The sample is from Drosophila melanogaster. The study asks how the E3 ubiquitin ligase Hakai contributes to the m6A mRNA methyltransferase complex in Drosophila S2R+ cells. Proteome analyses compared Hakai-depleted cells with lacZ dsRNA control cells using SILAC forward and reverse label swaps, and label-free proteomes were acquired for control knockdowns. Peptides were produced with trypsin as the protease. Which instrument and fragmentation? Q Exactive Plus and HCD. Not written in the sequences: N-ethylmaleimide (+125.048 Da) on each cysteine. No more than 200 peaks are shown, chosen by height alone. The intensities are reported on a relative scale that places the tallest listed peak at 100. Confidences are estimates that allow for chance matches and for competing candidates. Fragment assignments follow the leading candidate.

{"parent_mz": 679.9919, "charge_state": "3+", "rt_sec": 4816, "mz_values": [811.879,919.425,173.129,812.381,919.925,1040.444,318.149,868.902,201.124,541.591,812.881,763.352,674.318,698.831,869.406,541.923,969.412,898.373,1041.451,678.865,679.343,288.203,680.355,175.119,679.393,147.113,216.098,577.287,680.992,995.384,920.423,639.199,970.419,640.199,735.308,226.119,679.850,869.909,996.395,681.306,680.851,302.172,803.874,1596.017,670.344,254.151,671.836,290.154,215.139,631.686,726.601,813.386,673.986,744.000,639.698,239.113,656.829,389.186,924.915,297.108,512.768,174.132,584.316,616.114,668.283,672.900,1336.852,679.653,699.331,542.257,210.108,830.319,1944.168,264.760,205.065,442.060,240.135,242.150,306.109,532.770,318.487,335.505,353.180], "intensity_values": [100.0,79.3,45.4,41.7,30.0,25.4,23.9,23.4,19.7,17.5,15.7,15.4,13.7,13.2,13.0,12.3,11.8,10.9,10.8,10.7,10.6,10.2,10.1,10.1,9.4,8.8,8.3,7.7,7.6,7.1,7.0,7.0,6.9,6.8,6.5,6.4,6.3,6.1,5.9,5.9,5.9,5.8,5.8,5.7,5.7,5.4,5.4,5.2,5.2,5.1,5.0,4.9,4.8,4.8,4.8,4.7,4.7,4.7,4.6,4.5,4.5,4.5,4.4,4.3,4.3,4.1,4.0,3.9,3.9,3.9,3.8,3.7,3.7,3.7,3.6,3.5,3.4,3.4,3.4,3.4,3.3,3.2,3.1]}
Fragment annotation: 175.119 [y1] | 288.203 [y2] | 512.768 [y8²⁺] | 577.287 [y9²⁺] | 698.831 [y11²⁺] | 763.352 [y12²⁺] | 811.879 [y13²⁺] | 868.902 [y14²⁺] | 919.425 [y15²⁺] | 201.124 [b2] | 302.172 [b3] | 173.129 [a2] | 673.986 [prec-H2O³⁺] | 674.318 [prec-NH3³⁺] | 215.139 [int. IT] | 216.098 [int. TN] | 174.132 [a2+i] | 699.331 [y11²⁺+i] | 812.381 [y13²⁺+i] | 812.881 [y13²⁺+2i] | 813.386 [y13²⁺+3i] | 869.406 [y14²⁺+i] | 869.909 [y14²⁺+2i] | 919.925 [y15²⁺+i] | 920.423 [y15²⁺+2i]
What it could be:
1. SITNPEQDEERAHNELR - 99%
Modified residues: none | Theoretical neutral mass: 2036.9512 Da | Error: +1.3 ppm | Intensity explained: 56% | Cleavages seen: 9 of 16 | Species: Drosophila melanogaster | Order not fixed by the main ion series: S1-I2, Q7-D8, E10-E15